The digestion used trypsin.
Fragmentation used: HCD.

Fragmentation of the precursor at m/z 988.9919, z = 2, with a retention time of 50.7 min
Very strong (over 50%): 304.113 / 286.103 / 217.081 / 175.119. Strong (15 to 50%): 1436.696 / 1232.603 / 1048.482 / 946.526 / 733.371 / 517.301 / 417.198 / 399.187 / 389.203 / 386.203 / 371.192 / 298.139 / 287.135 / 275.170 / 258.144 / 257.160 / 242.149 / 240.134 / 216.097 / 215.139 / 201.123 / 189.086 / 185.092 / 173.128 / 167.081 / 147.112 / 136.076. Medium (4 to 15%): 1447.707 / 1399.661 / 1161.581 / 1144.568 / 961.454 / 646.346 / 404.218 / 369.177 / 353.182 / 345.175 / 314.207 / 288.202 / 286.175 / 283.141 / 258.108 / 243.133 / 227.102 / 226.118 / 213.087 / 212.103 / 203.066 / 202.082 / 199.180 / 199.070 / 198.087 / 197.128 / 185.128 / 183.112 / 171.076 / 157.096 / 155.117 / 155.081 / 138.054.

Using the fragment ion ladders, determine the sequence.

For the precursor at m/z 988.9919 in charge state 2+, the neutral mass is 1975.969 Da.

From the C-terminus, the y series, with water plus one proton (19.018) as its origin:
y1 147.112: +128.094 = K
y2 275.170: +128.058 = Q
y3 404.218: +129.048 = E
y4 517.301: +113.083 = L/I
y5 646.346: +129.045 = E
y6 733.371: +87.025 = S
y8 961.454: +228.083 = a gap that may be M + P, or N + N (this step gives no order)
y9 1048.482: +87.028 = S
y10 1161.581: +113.099 = L/I
y11 1232.603: +71.022 = A
y13 1447.707: +215.104 = a gap that may be N + T, or Q + S (this step gives no order)
Step from the final y ion to the whole peptide (MH+): 529.27 = an open gap

The b ladder begins at 1.007 (a proton) and is read from the N-terminus:
b2 217.081: +216.074 = a gap that may be D + T, or E + S (this step gives no order)
b3 304.113: +87.032 = S
b4 417.198: +113.085 = L/I

The complement of y 1447.707 lies 113.08 from b 417.198: L/I

So far the sequence reads (216.074 Da)SLL(215.104 Da)ALS(228.083 Da)SELEQK, with masses in place of the unread parts. Mass does not tell L from I, so L stands for either.

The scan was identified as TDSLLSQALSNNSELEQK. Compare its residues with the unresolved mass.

216.074 = TD (calculated 216.075)
215.104 = SQ (calculated 215.091)
228.083 = NN (calculated 228.086)
The whole peptide comes to 1975.970 Da, against 1975.969 measured.

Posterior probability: 0.99
Explained peaks:
147.11 → y1
275.17 → y2
404.22 → y3
517.30 → y4
646.35 → y5
733.37 → y6
961.45 → y8
1048.48 → y9
1161.58 → y10
1232.60 → y11
1447.71 → y13
217.08 → b2
304.11 → b3
417.20 → b4
257.16 → y2-18
258.14 → y2-17
386.20 → y3-18
1144.57 → y10-17
199.07 → b2-18
286.10 → b3-18
399.19 → b4-18
189.09 → a2
389.20 → a4
173.13 → SL-28 internal
183.11 → SL-18 internal
185.13 → AL internal
198.09 → SQ-18 internal
201.12 → SL internal
202.08 → SN internal
203.07 → DS internal
215.14 → EL-28 internal
216.10 → SQ internal
243.13 → EL internal
258.11 → EQ internal
287.14 → SQA internal
314.21 → SLL internal
353.18 → LEQ-18 internal
371.19 → LEQ internal